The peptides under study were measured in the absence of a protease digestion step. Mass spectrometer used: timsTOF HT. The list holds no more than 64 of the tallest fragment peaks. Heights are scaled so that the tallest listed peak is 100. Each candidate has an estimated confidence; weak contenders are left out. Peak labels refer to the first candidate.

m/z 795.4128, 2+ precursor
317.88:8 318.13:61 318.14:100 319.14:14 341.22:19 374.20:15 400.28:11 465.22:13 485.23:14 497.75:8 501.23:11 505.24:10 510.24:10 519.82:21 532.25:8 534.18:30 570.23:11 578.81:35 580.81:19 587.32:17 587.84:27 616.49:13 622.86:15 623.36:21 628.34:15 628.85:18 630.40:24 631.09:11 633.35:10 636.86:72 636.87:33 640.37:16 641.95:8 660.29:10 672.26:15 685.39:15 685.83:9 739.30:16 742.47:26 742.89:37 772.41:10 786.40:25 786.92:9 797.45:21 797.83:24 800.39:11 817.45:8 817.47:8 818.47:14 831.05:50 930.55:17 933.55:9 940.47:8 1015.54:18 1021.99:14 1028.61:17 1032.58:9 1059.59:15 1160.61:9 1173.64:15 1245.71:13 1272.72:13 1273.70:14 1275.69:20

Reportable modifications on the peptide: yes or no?
No, there is none to report.

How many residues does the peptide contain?
It contains 15 residues.

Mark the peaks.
[(636.86, "b12^2+"), (318.13, "y3"), (742.89, "b14^2+"), (578.81, "b11-NH3^2+"), (786.40, "p-H2O^2+"), (587.32, "b11^2+"), (930.55, "b9"), (628.34, "b12-NH3^2+"), (374.20, "b4"), (1173.64, "b11"), (685.39, "b13^2+"), (1059.59, "b10"), (660.29, "y6"), (505.24, "b5"), (633.35, "b6"), (786.92, "p-NH3^2+"), (940.47, "y9-NH3"), (817.45, "b8")]

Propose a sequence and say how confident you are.
* STGKMKALIENVPDS (very strong, 99%)

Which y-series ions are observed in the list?
y3 and y6.